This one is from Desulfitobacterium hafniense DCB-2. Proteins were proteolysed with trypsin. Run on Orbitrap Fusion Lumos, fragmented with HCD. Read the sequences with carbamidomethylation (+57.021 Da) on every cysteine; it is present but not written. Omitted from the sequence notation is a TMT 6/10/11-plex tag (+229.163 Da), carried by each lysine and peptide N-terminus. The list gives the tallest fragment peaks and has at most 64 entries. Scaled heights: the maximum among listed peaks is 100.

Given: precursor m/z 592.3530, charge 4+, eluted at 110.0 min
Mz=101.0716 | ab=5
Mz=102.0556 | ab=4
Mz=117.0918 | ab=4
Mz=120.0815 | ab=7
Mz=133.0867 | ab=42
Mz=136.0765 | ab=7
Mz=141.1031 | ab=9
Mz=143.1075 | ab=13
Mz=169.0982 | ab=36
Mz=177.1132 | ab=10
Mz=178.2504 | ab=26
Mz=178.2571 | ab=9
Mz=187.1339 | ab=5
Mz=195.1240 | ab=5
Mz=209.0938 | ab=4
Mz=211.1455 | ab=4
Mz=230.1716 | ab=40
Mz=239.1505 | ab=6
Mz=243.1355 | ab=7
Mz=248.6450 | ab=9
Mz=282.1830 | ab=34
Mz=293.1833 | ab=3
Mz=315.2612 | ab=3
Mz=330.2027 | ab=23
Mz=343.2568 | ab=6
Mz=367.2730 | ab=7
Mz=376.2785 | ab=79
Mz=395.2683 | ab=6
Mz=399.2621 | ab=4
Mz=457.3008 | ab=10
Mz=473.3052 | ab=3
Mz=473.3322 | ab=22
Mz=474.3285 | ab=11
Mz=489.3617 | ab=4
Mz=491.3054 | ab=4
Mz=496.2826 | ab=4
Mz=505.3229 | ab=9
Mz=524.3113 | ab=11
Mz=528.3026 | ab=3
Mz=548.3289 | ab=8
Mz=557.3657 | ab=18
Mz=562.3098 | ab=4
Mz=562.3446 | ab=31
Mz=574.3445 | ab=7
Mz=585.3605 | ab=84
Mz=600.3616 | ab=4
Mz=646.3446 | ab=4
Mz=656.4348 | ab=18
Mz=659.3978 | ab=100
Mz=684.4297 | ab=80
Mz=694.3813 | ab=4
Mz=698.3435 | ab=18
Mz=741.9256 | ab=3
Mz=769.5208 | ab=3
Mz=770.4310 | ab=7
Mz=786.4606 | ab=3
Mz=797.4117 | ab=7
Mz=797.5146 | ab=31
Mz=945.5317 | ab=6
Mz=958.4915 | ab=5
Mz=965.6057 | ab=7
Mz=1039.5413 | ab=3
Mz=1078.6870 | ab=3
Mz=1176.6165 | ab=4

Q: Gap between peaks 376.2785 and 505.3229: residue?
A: A gap of 129.0444 fits glutamate (E), residue mass 129.0426.

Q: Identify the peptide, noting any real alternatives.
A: IGGQVIPALLETSAQPGEK - 0.99

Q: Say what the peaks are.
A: 101.0716 is immonium Q; 102.0556 is immonium E; 141.1031 is internal-PA-CO; 169.0982 is internal-PA; 211.1455 is internal-IP; 230.1716 is whole tag; 243.1355 is internal-LE; 282.1830 is internal-IPA; 315.2612 is a(1); 330.2027 is y(4)++; 343.2568 is b(1); 376.2785 is y(1); 395.2683 is internal-IPAL; 457.3008 is b(3); 505.3229 is y(2); 524.3113 is internal-PALLE; 557.3657 is a(4); 562.3446 is y(3); 585.3605 is b(4); 656.4348 is a(5); 659.3978 is y(4); 684.4297 is b(5); 769.5208 is a(6); 770.4310 is y(5)-NH3; 797.5146 is b(6); 945.5317 is y(7); 965.6057 is b(8); 1078.6870 is b(9)

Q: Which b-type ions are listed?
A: b1, b3, b4, b5, b6, b8 and b9.

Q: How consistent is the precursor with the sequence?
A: Error +8.7 ppm vs. calculated m/z 592.3478.

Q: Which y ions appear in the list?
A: y1, y2, y3, y4 and y7.

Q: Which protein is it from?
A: Uncharacterized protein (Dhaf_3035, B8FZZ7), residues 41 to 59.